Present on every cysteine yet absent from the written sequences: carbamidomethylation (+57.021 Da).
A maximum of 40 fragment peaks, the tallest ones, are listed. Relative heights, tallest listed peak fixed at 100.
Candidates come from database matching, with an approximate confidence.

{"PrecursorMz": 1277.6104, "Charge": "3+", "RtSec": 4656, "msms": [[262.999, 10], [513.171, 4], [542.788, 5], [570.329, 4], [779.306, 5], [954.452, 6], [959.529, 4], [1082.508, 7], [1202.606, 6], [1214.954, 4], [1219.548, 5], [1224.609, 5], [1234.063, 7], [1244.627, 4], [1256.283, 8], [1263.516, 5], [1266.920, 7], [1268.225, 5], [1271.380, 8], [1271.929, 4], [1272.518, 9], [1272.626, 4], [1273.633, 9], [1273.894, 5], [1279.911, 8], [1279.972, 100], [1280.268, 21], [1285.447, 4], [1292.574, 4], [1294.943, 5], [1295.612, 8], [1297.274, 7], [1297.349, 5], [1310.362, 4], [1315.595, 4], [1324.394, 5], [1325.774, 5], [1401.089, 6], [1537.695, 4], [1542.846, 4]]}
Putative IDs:
  KVNSTQTTVGWYSTGADM[Oxidation]ISGANLIHEFYTHETR - tentative, 60%
Measured neutral mass: 3829.809 Da
Matched peaks:
1256.283	p-CH4SO+++
1082.508	y8
1202.606	b11
1219.548	y9
1315.595	y10-NH3
1271.929	p-NH3+++
959.529	b9

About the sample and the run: The biological material was derived from Adineta vaga. Sample conditions: material: whole animal soluble protein extract. For digestion, trypsin was used. Instrument for these spectra: timsTOF Pro.